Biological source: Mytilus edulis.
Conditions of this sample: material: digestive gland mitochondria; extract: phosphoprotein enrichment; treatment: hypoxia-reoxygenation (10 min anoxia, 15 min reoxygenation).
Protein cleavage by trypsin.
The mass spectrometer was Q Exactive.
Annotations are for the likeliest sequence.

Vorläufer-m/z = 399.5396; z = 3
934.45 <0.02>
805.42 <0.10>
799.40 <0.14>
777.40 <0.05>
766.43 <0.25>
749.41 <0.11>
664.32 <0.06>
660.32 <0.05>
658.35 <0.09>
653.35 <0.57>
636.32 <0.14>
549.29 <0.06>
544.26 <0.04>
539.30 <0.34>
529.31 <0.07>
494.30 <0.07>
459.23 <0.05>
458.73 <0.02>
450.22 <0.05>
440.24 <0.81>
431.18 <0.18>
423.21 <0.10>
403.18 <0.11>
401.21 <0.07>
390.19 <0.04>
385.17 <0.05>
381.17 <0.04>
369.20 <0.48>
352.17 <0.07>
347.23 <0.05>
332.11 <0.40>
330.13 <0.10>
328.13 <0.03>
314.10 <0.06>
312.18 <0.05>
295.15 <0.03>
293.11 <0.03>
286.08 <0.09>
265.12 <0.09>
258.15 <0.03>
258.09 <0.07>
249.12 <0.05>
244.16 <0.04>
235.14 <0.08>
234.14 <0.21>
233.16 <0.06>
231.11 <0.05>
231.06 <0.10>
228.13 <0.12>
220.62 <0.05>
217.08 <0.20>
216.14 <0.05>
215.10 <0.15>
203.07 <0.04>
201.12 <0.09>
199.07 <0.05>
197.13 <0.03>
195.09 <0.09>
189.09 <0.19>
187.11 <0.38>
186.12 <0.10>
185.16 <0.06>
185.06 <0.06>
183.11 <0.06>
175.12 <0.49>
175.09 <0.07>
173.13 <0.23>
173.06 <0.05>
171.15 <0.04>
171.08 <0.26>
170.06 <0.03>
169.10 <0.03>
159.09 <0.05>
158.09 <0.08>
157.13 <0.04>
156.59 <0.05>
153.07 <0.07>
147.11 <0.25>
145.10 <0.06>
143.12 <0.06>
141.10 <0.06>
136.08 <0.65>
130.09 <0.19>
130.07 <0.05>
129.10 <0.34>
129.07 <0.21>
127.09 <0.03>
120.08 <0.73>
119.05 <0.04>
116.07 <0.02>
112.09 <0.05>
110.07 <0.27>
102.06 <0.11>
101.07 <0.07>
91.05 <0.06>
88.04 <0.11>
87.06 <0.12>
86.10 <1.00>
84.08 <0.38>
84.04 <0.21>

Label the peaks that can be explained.
175.12: y1 +R, 312.18: y2 +H, 156.59: y2++, 369.20: y3 +G, 440.24: y4 +A, 220.62: y4++, 539.30: y5 +V, 653.35: y6 +N, 766.43: y7 +I, 217.08: b2 +TD, 332.11: b3 +D, 431.18: b4 +V, 544.26: b5 +I, 158.09: y1-NH3, 295.15: y2-NH3, 352.17: y3-NH3, 423.21: y4-NH3, 636.32: y6-NH3, 749.41: y7-NH3, 199.07: b2-H2O, 314.10: b3-H2O, 189.09: a2, 101.07: int AG-CO, 129.07: int AG, 187.11: int DV-CO, 195.09: int GH, 203.07: int DD-CO, 215.10: int DV, 228.13: int IN, 231.06: int DD, 330.13: int DDV, 86.10: Imm-L/I, 87.06: Imm-N, 88.04: Imm-D, 110.07: Imm-H, 112.09: Imm-R-NH3

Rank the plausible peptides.
TDDVINVAGHR
P(correct): 0.99
Runners-up: none close

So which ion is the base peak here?
The signal at m/z 86.10 is annotated Imm-L/I: the immonium ion of leucine or isoleucine.

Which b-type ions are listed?
b2, b3, b4 and b5.

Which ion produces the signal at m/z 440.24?
It is y4 at m/z 440.24: the last 4 residues (AGHR), charge 1+.

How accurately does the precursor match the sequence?
A theoretical m/z of 399.5388 puts the error at +2.0 ppm.